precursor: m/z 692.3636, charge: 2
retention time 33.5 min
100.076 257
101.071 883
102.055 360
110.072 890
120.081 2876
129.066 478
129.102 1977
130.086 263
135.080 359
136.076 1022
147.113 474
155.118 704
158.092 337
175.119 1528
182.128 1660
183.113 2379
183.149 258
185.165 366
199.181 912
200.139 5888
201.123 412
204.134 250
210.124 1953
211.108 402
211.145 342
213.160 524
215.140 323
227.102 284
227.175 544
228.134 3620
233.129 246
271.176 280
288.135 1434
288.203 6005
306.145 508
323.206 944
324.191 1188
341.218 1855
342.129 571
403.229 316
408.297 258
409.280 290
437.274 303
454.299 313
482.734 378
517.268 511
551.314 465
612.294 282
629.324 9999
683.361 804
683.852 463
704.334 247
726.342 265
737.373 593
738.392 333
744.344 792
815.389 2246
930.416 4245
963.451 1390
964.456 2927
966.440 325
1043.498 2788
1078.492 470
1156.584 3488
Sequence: QVLIDADPEDIR (99%)
Modified residues: none
Calculated monoisotopic mass: 1382.7042 Da
Mass error: +6.1 ppm
Share of listed intensity explained: 72%
Bonds covered: 9 of 11
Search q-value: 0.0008
Protein: Probable nitronate monooxygenase (HMP0721_1893, E6MIQ8)
Taxon: Pseudoramibacter alactolyticus
Observed mass: 1382.713 Da
Residues the ladder does not order: Q1-V2, P8-E9
Peaks accounted for:
ion	m/z
y1	175.119
y2	288.203
y3	403.229
y5	629.324
y6	744.344
y7	815.389
y8	930.416
y9	1043.498
y10	1156.584
b2	228.134
b3	341.218
b4	454.299
y1-17	158.092
y2-17	271.176
y5-17	612.294
y6-18	726.342
b2-18	210.124
b2-17	211.108
b3-18	323.206
b3-17	324.191
b4-17	437.274
b5-18	551.314
b9-17	964.456
a1	101.071
a2	200.139
precursor-17^2+	683.852
internal-VL-28	185.165
internal-LI-28	199.181
internal-VL	213.160
internal-PE	227.102
internal-LI	227.175
internal-DPE	342.129
Imm-E	102.055

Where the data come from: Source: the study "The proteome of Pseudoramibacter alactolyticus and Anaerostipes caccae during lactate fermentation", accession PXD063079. Organisms in this study: Anaerostipes caccae and Pseudoramibacter alactolyticus. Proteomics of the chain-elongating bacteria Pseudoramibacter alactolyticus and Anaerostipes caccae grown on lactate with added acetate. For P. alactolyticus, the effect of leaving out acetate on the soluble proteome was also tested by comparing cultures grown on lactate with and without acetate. Recorded for this sample: material: cells; time: mid-exponential phase. Protein digestion was performed with trypsin. Spectra from Q Exactive, fragmentation method HCD.